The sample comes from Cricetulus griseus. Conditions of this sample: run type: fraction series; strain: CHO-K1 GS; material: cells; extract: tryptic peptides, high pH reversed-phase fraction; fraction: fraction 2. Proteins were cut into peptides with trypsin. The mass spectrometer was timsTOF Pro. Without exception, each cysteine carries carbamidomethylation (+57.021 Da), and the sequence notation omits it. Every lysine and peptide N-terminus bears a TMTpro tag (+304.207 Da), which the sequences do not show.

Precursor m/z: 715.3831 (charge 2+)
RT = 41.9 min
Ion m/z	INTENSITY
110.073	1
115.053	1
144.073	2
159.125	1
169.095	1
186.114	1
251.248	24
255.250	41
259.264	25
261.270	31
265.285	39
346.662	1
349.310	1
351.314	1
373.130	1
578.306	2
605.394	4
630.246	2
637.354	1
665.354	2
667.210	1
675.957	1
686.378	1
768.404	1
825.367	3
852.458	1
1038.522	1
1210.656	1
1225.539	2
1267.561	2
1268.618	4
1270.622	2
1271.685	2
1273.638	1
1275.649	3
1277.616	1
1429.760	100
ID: SGESCPGK 0.50; alternatively other 0.50
Matched peaks: b3 (578.306); y3 (605.394); b4 (665.354); b5 (825.367); y5 (852.458); y7 (1038.522); precursor (1429.760)